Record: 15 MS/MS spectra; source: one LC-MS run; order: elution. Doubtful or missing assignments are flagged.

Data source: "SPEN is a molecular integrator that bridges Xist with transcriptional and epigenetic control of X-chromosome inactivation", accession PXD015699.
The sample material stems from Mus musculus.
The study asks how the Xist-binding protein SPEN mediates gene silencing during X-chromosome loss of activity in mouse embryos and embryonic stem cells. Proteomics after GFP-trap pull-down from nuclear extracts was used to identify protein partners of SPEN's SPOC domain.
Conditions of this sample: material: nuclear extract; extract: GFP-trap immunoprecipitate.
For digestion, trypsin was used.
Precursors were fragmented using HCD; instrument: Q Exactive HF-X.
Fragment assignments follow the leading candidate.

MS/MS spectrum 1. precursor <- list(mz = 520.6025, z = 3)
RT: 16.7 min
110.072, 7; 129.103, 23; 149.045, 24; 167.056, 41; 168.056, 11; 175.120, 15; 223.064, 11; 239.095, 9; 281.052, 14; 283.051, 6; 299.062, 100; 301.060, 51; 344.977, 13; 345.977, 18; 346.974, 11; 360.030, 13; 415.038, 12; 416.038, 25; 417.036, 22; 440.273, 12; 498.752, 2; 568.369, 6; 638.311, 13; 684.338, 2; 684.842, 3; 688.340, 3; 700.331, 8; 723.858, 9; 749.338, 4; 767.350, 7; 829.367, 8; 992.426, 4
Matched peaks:
175.120: y1
440.273: y3
568.369: y4
688.340: y10++
723.858: y11++
700.331: b6
829.367: b7
992.426: b8
684.338: b11-H2O++
110.072: immonium H
684.842: b11-H2O++ iso1
Putative peptide: IADREDEYKKHR (0.90)
Matched intensity: 15% | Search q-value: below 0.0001 | Organism: Mus musculus | Neutral mass: 1558.786 Da

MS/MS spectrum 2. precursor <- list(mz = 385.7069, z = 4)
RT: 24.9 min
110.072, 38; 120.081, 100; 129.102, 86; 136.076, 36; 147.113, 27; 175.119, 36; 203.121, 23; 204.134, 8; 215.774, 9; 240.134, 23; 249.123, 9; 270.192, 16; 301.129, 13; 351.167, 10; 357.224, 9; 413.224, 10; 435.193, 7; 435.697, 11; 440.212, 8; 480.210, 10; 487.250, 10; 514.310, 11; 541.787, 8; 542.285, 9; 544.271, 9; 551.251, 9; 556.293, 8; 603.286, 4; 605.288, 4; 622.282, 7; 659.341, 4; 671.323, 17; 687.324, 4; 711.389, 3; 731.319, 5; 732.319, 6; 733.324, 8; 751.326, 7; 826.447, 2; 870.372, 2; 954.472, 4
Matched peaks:
175.119: y1
413.224: y3
711.389: y6
954.472: y8
541.787: y9++
203.121: a2
110.072: immonium H
542.285: y9++ iso1
Putative peptide: MVVQKENGLQHTR (0.90)
Matched intensity: 21% | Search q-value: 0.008 | Organism: Mus musculus | Neutral mass: 1538.798 Da

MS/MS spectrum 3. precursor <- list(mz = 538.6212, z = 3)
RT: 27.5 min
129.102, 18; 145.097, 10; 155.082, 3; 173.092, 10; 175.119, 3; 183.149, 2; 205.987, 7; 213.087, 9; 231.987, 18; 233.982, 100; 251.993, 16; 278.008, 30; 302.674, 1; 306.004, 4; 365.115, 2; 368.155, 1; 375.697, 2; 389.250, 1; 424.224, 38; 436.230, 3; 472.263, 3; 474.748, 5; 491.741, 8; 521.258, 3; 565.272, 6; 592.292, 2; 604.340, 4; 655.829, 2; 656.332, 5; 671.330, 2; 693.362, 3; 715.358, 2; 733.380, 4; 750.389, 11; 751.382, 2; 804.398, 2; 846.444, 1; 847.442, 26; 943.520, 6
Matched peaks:
389.250: y3
604.340: y6
302.674: y6++
733.380: y7
943.520: y9
472.263: y9++
173.092: b2
671.330: b6
129.102: y1-H2O
656.332: y12-NH3++
155.082: b2-H2O
145.097: a2
Putative peptide: TAIQQEPLESGAKNK (0.90)
Matched intensity: 18% | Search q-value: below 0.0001 | Organism: Mus musculus | Neutral mass: 1612.842 Da

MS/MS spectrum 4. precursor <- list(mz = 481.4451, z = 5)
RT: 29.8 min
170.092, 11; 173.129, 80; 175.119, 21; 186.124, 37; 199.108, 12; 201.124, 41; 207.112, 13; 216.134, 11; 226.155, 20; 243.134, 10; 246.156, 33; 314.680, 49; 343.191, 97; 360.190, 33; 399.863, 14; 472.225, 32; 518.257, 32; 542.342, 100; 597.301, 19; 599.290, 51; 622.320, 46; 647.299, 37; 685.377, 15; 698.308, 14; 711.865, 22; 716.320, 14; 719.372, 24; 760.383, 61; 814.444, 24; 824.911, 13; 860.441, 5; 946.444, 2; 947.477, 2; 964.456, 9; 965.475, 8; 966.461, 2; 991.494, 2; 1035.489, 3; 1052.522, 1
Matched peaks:
175.119: y1
246.156: y2
685.377: y6
343.191: y6++
599.290: y10++
399.863: y10+++
711.865: y12++
824.911: y14++
216.134: b2
946.444: y8-NH3
199.108: b2-NH3
964.456: b9-NH3
Putative peptide: SKPSFHAPEPKPHYDPADRAR (0.90)
Matched intensity: 29% | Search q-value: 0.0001 | Neutral mass: 2402.189 Da

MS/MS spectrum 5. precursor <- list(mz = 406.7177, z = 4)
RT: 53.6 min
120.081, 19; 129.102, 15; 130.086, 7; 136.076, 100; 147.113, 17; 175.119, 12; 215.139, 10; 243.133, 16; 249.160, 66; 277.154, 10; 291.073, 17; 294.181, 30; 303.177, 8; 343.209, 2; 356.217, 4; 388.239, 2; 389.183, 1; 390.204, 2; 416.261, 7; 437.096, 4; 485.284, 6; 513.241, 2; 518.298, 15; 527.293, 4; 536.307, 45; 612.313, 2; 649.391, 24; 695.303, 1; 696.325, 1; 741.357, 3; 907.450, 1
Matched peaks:
175.119: y1
303.177: y2
416.261: y3
243.133: b2
527.293: y4-NH3
215.139: a2
120.081: immonium F
Putative peptide: IEEVFHVEPQLQR (0.90)
Matched intensity: 17% | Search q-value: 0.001 | Organism: Mus musculus | Neutral mass: 1622.842 Da

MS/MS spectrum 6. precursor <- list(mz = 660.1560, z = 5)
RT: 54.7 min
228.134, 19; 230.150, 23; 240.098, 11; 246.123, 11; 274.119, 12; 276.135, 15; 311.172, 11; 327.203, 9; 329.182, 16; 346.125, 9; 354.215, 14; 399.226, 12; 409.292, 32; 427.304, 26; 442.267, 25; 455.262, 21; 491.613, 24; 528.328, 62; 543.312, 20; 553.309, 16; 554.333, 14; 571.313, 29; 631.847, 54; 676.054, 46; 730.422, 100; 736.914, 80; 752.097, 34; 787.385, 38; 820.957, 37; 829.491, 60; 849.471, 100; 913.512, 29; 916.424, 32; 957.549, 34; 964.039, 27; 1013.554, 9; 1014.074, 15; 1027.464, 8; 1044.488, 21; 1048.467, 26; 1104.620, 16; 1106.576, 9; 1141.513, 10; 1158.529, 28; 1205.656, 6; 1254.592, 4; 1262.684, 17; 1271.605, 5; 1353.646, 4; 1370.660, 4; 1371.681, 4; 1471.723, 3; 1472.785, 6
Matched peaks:
528.328: y4
730.422: y6
829.491: y7
957.549: y8
1104.620: y9
1205.656: y10
1262.684: y11
631.847: y11++
736.914: y13++
491.613: y13+++
820.957: y15++
849.471: y16++
913.512: y17++
964.039: y18++
676.054: y19+++
329.182: b3
442.267: b4
571.313: b5
787.385: b7
916.424: b8
1044.488: b9
1158.529: b10
1271.605: b11
1471.723: b13
311.172: b3-H2O
1027.464: b9-NH3
1141.513: b10-NH3
1254.592: b11-NH3
1353.646: b12-NH3
543.312: a5
228.134: int. NL
230.150: int. TK
276.135: int. FQ
327.203: int. NLV
346.125: int. ESE
354.215: int. KGPA
399.226: int. VTTP
455.262: int. QNLV
Putative peptide: AKEIESEEQNLVTKGPAPLGTFQVTTPQRK (0.99)
Matched intensity: 82% | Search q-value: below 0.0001 | Organism: Mus musculus | Neutral mass: 3295.744 Da

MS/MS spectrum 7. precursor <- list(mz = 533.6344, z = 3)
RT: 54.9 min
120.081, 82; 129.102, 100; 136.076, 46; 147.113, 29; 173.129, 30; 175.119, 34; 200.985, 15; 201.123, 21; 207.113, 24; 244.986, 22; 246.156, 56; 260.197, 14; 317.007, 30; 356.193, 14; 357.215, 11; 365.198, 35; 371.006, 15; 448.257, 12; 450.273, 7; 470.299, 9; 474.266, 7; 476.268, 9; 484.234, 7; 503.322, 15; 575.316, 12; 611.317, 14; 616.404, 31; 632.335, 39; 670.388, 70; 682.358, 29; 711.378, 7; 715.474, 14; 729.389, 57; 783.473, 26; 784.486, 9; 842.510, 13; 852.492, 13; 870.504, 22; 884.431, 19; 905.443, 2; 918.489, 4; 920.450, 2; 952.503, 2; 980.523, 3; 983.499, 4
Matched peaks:
175.119: y1
246.156: y2
474.266: y4
575.316: y5
632.335: y6
729.389: y7
365.198: y7++
670.388: b6
783.473: b7
870.504: b8
711.378: y7-H2O
356.193: y7-H2O++
852.492: b8-H2O
842.510: a8
Putative peptide: IRLTADLSPGTIDAR (0.99)
Matched intensity: 39% | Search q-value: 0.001 | Organism: Mus musculus | Neutral mass: 1597.881 Da

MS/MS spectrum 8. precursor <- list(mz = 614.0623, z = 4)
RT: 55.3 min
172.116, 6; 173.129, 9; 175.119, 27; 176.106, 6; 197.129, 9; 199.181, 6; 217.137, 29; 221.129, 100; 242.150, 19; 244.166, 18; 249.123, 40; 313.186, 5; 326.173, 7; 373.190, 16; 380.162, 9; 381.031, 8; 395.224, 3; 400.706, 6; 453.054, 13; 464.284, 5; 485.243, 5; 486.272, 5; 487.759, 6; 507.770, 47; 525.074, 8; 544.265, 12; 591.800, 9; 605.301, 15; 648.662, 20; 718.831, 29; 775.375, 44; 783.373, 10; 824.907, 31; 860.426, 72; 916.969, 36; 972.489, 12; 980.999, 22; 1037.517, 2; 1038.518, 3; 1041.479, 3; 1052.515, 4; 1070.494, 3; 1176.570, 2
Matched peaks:
175.119: y1
544.265: y4
718.831: y12++
775.375: y13++
824.907: y14++
860.426: y15++
916.969: y16++
980.999: y17++
249.123: b2
380.162: b3
972.489: y17-NH3++
221.129: a2
242.150: int. IQ
313.186: int. QIA
373.190: int. MIQ
486.272: int. MIQI
Putative peptide: TFMIQIAVLANHQNGRDTHMR (0.99)
Matched intensity: 65% | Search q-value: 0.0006 | Organism: Mus musculus | Neutral mass: 2452.220 Da

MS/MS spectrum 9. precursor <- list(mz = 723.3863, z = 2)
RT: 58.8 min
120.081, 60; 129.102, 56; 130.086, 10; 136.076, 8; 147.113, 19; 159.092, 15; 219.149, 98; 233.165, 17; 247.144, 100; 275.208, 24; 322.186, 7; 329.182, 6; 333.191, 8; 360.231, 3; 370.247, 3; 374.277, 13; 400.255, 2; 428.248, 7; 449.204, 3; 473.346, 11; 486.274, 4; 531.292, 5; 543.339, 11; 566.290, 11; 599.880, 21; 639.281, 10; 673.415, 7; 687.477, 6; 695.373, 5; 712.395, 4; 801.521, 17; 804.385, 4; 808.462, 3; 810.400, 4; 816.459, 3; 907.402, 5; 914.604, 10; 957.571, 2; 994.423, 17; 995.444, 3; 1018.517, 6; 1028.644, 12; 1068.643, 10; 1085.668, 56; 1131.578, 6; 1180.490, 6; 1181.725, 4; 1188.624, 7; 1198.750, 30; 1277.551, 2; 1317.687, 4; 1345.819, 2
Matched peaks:
147.113: y1
333.191: y2
816.459: y6
1018.517: y8
1188.624: y10
329.182: b3
428.248: b4
129.102: y1-H2O
130.086: y1-NH3
400.255: a4
159.092: immonium W
Putative peptide: KEAVSDLEQLWK (0.90)
Matched intensity: 18% | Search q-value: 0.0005 | Organism: Mus musculus | Neutral mass: 1444.758 Da
Looks chimeric with: VFIGNLNTLVVKK (2+, m/z 722.95): b2 247.144, y2 275.208, y3 374.277, y4 473.346, b5 531.292, y6 687.477, y7 801.521, y8 914.604, y9 1028.644, y10 1085.668, y11 1198.750, y12 1345.819

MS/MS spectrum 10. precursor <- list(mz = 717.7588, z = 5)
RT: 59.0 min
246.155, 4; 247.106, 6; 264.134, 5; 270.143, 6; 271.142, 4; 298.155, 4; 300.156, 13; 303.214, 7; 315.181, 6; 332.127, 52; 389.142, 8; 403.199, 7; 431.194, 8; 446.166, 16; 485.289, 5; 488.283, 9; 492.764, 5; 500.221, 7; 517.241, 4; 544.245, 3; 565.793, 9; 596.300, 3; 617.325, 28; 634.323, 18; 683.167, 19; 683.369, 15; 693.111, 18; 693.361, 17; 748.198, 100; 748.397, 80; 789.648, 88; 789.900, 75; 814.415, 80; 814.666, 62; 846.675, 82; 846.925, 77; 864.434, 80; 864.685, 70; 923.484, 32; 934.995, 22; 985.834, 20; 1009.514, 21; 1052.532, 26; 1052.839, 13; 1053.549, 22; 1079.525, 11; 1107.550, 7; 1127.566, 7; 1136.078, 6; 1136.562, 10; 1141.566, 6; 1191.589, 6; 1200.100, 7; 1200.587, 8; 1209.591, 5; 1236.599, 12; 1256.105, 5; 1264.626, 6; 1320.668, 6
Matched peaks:
246.155: y2
488.283: y4
617.325: y5
565.793: y9++
1079.525: y17++
1136.078: y18++
1200.100: y19++
1320.668: y21++
923.484: y22+++
332.127: b3
431.194: b4
300.156: y5-H2O++
492.764: y8-NH3++
1127.566: y18-NH3++
1191.589: y19-NH3++
403.199: a4
Putative peptide: MAEVEAWKLQQLEEVRQQEEEQQKEELAR (0.90)
Matched intensity: 15% | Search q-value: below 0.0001 | Organism: Mus musculus | Neutral mass: 3583.758 Da

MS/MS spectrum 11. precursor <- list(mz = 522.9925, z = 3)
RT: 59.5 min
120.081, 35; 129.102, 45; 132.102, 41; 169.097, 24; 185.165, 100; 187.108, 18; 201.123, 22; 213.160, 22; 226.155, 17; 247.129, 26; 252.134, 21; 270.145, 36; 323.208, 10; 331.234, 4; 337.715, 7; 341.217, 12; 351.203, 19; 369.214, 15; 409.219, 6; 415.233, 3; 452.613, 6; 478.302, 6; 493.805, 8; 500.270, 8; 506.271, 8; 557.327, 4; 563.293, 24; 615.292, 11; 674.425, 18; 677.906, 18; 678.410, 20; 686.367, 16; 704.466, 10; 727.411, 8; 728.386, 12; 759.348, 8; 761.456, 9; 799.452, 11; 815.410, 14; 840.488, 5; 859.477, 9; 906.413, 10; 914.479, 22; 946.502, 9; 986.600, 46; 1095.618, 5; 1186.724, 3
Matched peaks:
331.234: y3
478.302: y4
674.425: y6
337.715: y6++
761.456: y7
986.600: y9
493.805: y9++
1186.724: y11
677.906: y13++
213.160: b2
129.102: y1-H2O
185.165: a2
252.134: int. PAT-H2O
270.145: int. PAT
369.214: int. PATV
415.233: int. PVFA
120.081: immonium F
678.410: y13++ iso1
Putative peptide: VIPATVPKSPVFALK (0.99)
Matched intensity: 51% | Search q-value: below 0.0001 | Organism: Mus musculus | Neutral mass: 1565.956 Da
Looks chimeric with: VSIKEELDI (2+, m/z 523.29): y1 132.102, b2 187.108, y2 247.129, b5 557.327, b6 686.367, b7 799.452, y7 859.477, b8 914.479

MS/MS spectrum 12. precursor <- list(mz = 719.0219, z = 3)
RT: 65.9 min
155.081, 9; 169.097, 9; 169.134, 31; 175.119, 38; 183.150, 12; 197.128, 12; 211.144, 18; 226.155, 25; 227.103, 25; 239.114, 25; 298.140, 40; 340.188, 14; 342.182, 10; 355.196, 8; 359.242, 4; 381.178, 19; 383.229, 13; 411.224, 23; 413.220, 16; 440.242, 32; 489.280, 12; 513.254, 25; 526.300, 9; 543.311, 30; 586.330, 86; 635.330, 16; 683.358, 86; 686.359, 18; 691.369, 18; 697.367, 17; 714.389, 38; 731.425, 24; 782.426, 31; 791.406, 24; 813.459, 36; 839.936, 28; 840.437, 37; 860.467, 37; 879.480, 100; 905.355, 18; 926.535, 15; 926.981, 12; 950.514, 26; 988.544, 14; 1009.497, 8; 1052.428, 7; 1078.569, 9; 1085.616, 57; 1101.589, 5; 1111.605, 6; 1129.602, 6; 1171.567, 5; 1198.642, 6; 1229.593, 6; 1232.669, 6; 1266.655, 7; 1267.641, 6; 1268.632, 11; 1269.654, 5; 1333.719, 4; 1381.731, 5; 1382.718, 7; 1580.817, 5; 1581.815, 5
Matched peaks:
175.119: y1
359.242: y3
731.425: y6
860.467: y7
1085.616: y9
543.311: y9++
1232.669: y10
1333.719: y11
1009.497: y17++
239.114: b2
714.389: y6-NH3
905.355: b8-H2O
1052.428: b9-H2O
355.196: int. PKE
Putative peptide: HTMM[+15.9949]FSATFPKEIQMLAR (0.65); HTM[+15.9949]MFSATFPKEIQMLAR (0.35)
Neutral mass: 2154.044 Da
Looks chimeric with: IPEAPPGEPLQHPPFAIQAPVGISNHR (4+, m/z 718.13): b2 211.144, b3 340.188, b4 411.224, y4 513.254, y6 683.358, y7 782.426, y8 879.480, y9 950.514, y10 1078.569, b12 1266.655

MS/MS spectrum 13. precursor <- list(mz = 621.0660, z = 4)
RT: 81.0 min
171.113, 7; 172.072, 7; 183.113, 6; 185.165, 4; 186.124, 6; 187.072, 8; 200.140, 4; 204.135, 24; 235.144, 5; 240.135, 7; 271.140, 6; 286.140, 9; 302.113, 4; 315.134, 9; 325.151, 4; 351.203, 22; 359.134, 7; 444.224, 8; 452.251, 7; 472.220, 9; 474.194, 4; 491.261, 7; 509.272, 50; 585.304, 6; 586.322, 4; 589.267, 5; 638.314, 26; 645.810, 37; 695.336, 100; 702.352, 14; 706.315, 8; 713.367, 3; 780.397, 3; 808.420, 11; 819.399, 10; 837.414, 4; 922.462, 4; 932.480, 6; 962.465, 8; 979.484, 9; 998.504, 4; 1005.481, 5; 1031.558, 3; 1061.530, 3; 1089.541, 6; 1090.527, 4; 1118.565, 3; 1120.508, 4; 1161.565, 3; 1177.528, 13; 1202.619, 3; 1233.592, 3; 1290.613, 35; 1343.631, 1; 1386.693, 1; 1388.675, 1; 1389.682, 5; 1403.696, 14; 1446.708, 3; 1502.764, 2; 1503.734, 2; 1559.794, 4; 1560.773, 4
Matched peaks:
204.135: y2
351.203: y3
452.251: y4
509.272: y5
638.314: y6
695.336: y7
808.420: y8
922.462: y9
979.484: y10
171.113: b2
286.140: b3
472.220: b4
585.304: b5
713.367: b6
998.504: b8
1161.565: b9
1290.613: b10
645.810: b10++
1403.696: b11
702.352: b11++
1502.764: b12
1559.794: b13
780.397: b13++
837.414: b14++
186.124: y2-H2O
491.261: y5-H2O
962.465: y10-NH3
1061.530: y11-NH3
444.224: a4
172.072: int. GN
187.072: int. GE
271.140: int. VGN
302.113: int. DW
359.134: int. GDW
Putative peptide: IGDWLQERYEIVGNLGEGTFGK (0.99)
Matched intensity: 78% | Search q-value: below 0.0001 | Organism: Mus musculus | Neutral mass: 2480.235 Da

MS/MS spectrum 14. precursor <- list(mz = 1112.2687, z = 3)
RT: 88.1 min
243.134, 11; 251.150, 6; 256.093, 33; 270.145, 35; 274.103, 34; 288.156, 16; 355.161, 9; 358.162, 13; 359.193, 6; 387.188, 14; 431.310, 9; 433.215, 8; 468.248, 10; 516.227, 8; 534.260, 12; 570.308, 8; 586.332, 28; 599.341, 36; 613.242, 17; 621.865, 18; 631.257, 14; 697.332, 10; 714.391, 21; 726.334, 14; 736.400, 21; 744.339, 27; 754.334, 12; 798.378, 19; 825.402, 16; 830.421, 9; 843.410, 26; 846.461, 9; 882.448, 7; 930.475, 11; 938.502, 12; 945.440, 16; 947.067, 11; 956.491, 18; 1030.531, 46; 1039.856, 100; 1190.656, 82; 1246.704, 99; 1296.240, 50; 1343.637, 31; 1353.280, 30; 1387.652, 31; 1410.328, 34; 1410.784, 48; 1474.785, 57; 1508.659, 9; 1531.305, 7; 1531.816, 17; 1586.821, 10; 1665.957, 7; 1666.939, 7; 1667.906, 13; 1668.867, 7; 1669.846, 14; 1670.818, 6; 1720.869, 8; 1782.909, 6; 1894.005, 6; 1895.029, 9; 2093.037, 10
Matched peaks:
599.341: y5
736.400: y6
621.865: y11++
1665.957: y15
947.067: y17++
1246.704: y22++
1296.240: y23++
1474.785: y26++
274.103: b3
387.188: b4
516.227: b5
631.257: b6
744.339: b7
843.410: b8
956.491: b9
1669.846: b15
2093.037: b19
256.093: b3-H2O
613.242: b6-H2O
726.334: b7-H2O
825.402: b8-H2O
359.193: a4
1667.906: precursor++
243.134: int. EI
355.161: int. PQE
358.162: int. IED
468.248: int. PQEL
Putative peptide: GSEIEDLVLLDEEARPVNLPPALKHPQELL (0.90)
Matched intensity: 45% | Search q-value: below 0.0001 | Organism: Mus musculus | Neutral mass: 3333.784 Da

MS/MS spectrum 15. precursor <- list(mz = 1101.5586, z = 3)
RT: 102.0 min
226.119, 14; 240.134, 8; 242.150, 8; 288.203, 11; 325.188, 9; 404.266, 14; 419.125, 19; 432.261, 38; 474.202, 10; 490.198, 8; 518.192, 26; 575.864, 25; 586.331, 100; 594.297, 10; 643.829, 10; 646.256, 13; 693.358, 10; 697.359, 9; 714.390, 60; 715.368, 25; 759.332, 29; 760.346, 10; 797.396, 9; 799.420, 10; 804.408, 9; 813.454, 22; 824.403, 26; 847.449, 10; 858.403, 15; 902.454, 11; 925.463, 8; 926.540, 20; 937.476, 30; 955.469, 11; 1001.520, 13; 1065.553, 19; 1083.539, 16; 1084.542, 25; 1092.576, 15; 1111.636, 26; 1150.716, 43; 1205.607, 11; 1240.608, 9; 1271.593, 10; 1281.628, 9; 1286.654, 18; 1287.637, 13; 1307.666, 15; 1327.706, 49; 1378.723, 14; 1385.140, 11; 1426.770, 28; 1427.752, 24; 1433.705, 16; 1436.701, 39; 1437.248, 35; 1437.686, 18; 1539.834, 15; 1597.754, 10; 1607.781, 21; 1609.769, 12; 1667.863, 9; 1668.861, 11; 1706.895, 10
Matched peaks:
288.203: y2
693.358: y5
824.403: y6
937.476: y7
1378.723: y11
804.408: y13++
1706.895: y14
432.261: b4
902.454: b8
1001.520: b9
594.297: b11++
1286.654: b12
643.829: b12++
1433.705: b13
404.266: a4
Putative peptide: KGFVPNMQVEGVFYVNDALEKLMFEELR (0.90)
Matched intensity: 20% | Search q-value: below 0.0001 | Organism: Mus musculus | Neutral mass: 3301.654 Da